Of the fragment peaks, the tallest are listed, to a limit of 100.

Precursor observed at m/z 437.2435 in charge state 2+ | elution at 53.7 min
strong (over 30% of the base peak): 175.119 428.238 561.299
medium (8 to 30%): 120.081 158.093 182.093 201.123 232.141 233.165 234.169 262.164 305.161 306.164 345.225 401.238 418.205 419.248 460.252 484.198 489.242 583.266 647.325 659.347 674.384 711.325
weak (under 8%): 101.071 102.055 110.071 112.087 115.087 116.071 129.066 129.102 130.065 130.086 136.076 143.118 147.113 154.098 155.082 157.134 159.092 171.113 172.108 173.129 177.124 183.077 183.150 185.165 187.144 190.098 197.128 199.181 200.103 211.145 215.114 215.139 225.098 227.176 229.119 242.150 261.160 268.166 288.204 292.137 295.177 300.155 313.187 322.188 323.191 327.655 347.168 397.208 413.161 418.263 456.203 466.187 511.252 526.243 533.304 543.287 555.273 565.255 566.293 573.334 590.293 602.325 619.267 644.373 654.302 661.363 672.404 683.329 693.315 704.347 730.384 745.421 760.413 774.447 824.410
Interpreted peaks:
  101.071 a1
  112.087 imm. R-NH3
  158.093 y1-NH3
  172.108 a2
  175.119 y1
  182.093 b2-H2O
  183.077 b2-NH3
  200.103 b2
  288.204 y2
  295.177 b3-H2O
  313.187 b3
  345.225 y3
  397.208 b4-NH3
  428.238 precursor-H2O++
  460.252 y4
  511.252 b5-H2O
  543.287 y5-H2O
  561.299 y5
  674.384 y6
  745.421 y7
Assignment: QAITDGLR (prob. 99%)
Calculated monoisotopic mass: 872.4716 Da
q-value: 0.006
Precursor neutral mass: 872.472 Da
Order not fixed by the main ion series: none

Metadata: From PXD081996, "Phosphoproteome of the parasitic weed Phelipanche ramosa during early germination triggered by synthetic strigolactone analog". Phenol protein extraction with phosphatase inhibitors, SP3 trypsin digestion, TiO2 phosphopeptide enrichment; nanoLC (PepMap Neo C18, 120 min gradient) on Orbitrap Exploris 240, data-dependent HCD, label-free. Sample conditions: organism: Phelipanche ramosa; material: seeds. Enzymatic digestion was performed using trypsin. Precursors were fragmented using HCD; instrument: Orbitrap Exploris 240.